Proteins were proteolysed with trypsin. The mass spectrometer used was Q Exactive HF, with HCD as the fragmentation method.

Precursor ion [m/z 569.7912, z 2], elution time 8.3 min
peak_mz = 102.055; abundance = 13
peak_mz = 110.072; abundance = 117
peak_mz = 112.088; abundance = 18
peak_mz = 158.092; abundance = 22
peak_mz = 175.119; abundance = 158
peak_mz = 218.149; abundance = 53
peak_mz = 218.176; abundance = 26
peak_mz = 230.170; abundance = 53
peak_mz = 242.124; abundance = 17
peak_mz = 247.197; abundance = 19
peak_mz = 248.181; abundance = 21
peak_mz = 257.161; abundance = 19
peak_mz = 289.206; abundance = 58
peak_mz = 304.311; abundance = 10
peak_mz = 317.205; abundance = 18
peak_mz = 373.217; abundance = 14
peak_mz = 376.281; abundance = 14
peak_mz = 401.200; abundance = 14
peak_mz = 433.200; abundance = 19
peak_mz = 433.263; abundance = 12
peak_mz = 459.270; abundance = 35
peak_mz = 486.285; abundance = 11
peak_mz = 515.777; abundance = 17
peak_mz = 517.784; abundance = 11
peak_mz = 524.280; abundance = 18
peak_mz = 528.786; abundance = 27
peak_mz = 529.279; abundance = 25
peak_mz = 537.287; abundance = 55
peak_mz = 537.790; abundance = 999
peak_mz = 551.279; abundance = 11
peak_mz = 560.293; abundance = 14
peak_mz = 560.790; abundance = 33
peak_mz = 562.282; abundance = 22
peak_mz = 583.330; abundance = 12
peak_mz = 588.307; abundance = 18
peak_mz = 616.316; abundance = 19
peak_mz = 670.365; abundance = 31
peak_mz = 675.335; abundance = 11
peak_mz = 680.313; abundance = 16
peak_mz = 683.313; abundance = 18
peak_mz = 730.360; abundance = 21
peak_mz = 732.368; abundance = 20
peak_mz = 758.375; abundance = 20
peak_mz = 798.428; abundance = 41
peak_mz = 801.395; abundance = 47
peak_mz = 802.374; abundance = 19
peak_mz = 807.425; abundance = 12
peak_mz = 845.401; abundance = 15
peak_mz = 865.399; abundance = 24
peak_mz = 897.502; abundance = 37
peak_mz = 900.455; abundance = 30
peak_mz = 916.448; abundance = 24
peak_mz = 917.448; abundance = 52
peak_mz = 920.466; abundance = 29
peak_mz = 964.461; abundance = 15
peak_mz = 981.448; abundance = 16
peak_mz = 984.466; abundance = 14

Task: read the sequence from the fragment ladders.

Neutral mass 1137.568 Da (precursor m/z 569.7912, 2+).

y series | from C-terminus | start H2O + H+ (19.018):
y1 175.119: +156.101 = R
y ion 459.270: +284.151 = possibly Q + R (order not shown)
y ion 588.307: +129.037 = E
y ion 675.335: +87.028 = S
Whole peptide (MH+) minus the last y ion: 463.24 = possibly M(+15.99) + S, after taking off the terminal +229.16 (order not shown)

With a proton (1.007) as the starting point, the b ladder from the N-terminus reads:
b1 317.205: +316.198 = S with the terminal +229.16
b3 551.279: +234.074 = possibly M(+15.99) + S (order not shown)
b4 680.313: +129.034 = E
b6 865.399: +185.086 = possibly A + N, or G + Q (order not shown)
b7 964.461: +99.062 = V
From the last b ion up to MH+ less water: 156.10 = R

Across the two ladders, b 317.205 to the complement of y 675.335: 147.04 = M(+15.99)

Partial sequence: [+229.1629]-SM[+15.9949]SE<185.086>VR.

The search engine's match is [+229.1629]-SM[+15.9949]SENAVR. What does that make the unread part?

NA accounts for the 185.086 gap (calc. 185.080).
The peptide's calculated mass is 1137.565 Da.

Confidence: 99%
Marked peaks: 102.055 is immonium E | 112.088 is immonium R-17 | 158.092 is y1-17 | 175.119 is y1 | 230.170 is tag ion | 257.161 is y2-17 | 289.206 is a1 | 317.205 is b1 | 459.270 is y4 | 537.790 is precursor-64^2 | 551.279 is b3 | 560.790 is precursor-18^2 | 588.307 is y5 | 616.316 is b4-64 | 675.335 is y6 | 680.313 is b4 | 730.360 is b5-64 | 758.375 is y7-64 | 801.395 is b6-64 | 865.399 is b6 | 964.461 is b7